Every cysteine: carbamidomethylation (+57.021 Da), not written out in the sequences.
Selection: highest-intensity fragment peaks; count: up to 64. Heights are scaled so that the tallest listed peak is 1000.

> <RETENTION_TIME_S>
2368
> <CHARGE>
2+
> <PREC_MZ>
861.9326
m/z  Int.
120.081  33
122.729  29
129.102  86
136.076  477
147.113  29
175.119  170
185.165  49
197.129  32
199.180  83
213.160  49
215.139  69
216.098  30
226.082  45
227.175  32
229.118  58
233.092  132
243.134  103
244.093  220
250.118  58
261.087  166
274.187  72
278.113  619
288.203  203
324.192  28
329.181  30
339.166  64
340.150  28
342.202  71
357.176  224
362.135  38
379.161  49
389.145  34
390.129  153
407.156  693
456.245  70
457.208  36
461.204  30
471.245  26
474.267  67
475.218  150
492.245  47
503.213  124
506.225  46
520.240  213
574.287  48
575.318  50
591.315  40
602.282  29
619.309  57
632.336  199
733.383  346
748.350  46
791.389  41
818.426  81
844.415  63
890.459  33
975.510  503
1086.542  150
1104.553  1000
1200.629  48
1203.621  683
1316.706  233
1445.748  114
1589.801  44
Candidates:
1. YNELVEIETASGEIR, near certain
Mods: none
Formula: C74H119N19O28
Calculated monoisotopic mass: 1721.8472 Da
Cleavages seen: 10 of 14
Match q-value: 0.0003
Source protein: V-type ATP synthase beta chain (atpB, F4LR49)
Organism: Tepidanaerobacter acetatoxydans
What each peak is: 136.076 [imm Y], 175.119 [y1], 185.165 [internal-LV-CO], 213.160 [internal-LV], 215.139 [internal-EL-CO], 216.098 [internal-ASG], 226.082 [internal-NE-H2O], 229.118 [internal-VE], 243.134 [internal-EL], 244.093 [internal-NE], 250.118 [a2], 261.087 [b2-NH3], 278.113 [b2], 288.203 [y2], 324.192 [internal-ELV-H2O], 339.166 [internal-NEL-H2O], 342.202 [internal-ELV], 357.176 [internal-NEL], 379.161 [a3], 389.145 [b3-H2O], 390.129 [b3-NH3], 407.156 [b3], 456.245 [internal-NELV], 471.245 [internal-ELVE], 474.267 [y4], 492.245 [a4], 503.213 [b4-NH3], 520.240 [b4], 591.315 [a5], 602.282 [b5-NH3], 619.309 [b5], 632.336 [y6], 733.383 [y7], 748.350 [b6], 844.415 [b7-NH3], 975.510 [y9], 1086.542 [y10-H2O], 1104.553 [y10], 1203.621 [y11], 1316.706 [y12], 1445.748 [y13]

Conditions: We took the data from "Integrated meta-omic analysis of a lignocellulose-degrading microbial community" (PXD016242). Recorded for this sample: organism: SEM1b microbial consortium (Ruminiclostridium thermocellum, Coprothermobacter proteolyticus, Methanothermobacter thermautotrophicus and others); material: cells from culture; medium: spruce cellulose medium; time: 23 h. Protein digestion was performed with trypsin. Mass spectrometer Q Exactive, fragmentation HCD.